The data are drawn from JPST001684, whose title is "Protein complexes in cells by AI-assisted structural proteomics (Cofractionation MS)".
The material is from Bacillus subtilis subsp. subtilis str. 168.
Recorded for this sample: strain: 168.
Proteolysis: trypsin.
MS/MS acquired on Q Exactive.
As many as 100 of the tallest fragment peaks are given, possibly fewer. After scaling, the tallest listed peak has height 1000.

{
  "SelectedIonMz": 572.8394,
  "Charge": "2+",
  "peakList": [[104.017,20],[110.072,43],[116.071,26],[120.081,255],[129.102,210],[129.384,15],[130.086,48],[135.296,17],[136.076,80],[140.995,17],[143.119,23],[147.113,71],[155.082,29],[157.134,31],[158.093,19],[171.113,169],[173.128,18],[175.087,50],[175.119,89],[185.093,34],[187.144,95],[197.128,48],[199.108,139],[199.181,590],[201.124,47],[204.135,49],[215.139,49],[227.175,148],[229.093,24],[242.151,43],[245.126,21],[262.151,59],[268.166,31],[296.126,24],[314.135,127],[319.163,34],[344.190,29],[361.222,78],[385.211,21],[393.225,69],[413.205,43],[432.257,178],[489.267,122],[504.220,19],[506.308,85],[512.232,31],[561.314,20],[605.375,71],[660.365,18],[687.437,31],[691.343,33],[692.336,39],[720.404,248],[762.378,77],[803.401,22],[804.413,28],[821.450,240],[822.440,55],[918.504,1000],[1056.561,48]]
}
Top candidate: IIPTDVIAFR
P(correct): 0.50
Could also be: IIPTDVLAFR, probability 0.50
Mass alone cannot separate the I and L versions.
Fragment matches for the leading candidate: y1 = 175.119; y3 = 393.225; y4 = 506.308; y5 = 605.375; y6 = 720.404; y7 = 821.450; y8 = 918.504; b2 = 227.175; y1-NH3 = 158.093; a2 = 199.181; int PT-CO = 171.113; int PT = 199.108; int PTD-H2O = 296.126; int PTD = 314.135; int PTDV = 413.205; imm F = 120.081